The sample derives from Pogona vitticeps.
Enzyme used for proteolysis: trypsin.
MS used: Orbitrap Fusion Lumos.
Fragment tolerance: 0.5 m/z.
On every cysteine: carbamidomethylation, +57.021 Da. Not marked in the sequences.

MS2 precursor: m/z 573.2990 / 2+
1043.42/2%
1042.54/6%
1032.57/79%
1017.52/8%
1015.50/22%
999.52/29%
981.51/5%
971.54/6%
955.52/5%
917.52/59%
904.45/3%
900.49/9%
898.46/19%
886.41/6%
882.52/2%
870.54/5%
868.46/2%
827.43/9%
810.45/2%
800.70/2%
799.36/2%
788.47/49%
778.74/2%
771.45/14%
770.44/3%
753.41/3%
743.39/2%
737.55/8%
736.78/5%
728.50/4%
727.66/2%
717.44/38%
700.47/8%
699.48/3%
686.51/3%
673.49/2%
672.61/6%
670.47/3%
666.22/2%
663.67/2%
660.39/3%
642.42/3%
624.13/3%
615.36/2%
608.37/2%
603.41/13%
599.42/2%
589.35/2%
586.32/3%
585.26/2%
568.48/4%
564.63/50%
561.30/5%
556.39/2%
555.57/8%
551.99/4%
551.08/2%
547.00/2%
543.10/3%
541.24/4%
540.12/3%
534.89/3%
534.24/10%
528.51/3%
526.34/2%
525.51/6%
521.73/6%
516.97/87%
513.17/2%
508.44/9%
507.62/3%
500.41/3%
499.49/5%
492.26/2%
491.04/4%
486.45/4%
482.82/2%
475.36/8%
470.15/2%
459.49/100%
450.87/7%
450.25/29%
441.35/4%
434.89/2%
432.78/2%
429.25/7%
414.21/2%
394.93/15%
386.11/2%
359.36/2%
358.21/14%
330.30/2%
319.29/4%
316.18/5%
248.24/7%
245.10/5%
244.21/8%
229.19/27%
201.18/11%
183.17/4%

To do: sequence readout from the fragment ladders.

The uncharged mass of the precursor at m/z 573.2990 (2+) is 1144.583 Da.

y series (read from the C-terminus; start 19.018, water plus a proton):
y2 248.24: +229.22 = possibly D + N, or K/Q + T
y3 319.29: +71.05 = A
y4 475.36: +156.07 = R
y5 603.41: +128.05 = K/Q
y6 717.44: +114.03 = N
y7 788.47: +71.03 = A
y8 917.52: +129.05 = E
y9 1032.57: +115.05 = D
From the end of the y ladder to the whole peptide (MH+): 113.02 = L/I

The b series goes from the N-terminus, and its starting value is a proton (1.007):
b2 229.19: +228.18 = possibly D + L/I, or E + V, or M + P, or N + N
b3 358.21: +129.02 = E
b4 429.25: +71.04 = A
b ion 827.43: +398.18 = an unread stretch
b ion 898.46: +71.03 = A
b ion 999.52: +101.06 = T
How far from the last b ion to MH+ minus water? 128.06 = K/Q

Assigned peptide IDEANQRATK, theoretical mass 1144.584 Da. The steps do not tell L from I or K from Q, so the letters chosen there are not shown by the ladders.

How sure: confident
Identified fragments:
m/z 201.18: a2
m/z 229.19: b2
m/z 248.24: y2
m/z 319.29: y3
m/z 358.21: b3
m/z 394.93: y7^2
m/z 429.25: b4
m/z 459.49: y8^2
m/z 475.36: y4
m/z 516.97: y9^2
m/z 564.63: parent-18^2
m/z 603.41: y5
m/z 699.48: y6-18
m/z 717.44: y6
m/z 770.44: y7-18
m/z 771.45: y7-17
m/z 788.47: y7
m/z 827.43: b7
m/z 898.46: b8
m/z 900.49: y8-17
m/z 917.52: y8
m/z 971.54: a9
m/z 981.51: b9-18
m/z 999.52: b9
m/z 1015.50: y9-17
m/z 1032.57: y9